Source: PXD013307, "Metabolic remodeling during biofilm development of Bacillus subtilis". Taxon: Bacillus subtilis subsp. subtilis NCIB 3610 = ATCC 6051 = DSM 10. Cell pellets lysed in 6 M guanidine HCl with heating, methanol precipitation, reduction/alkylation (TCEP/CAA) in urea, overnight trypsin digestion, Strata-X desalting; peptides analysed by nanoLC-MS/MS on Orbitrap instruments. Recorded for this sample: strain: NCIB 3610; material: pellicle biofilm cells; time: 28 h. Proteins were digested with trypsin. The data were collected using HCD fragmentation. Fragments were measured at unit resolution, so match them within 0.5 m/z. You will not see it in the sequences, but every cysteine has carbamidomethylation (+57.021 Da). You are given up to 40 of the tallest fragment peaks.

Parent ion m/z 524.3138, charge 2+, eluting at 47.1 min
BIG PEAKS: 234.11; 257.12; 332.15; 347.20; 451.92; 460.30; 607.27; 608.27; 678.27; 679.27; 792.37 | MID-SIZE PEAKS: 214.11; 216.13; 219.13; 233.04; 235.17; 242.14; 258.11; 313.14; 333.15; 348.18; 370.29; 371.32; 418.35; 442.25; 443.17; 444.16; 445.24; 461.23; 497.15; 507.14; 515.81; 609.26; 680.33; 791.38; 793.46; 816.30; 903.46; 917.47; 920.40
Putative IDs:
- GAQLAFLLSK (secure)
Elemental formula: C49H82N12O13
Theoretical neutral mass: 1046.6124 Da
Mass error: +0.6 ppm
Share of listed intensity explained: 31%
Taxon: Bacillus subtilis
Neutral mass: 1046.613 Da
Peak identities:
216.13: y2-H2O
234.11: y2
257.12: b3
347.20: y3
370.29: b4
442.25: y4-H2O
460.30: y4
607.27: y5
678.27: y6
791.38: y7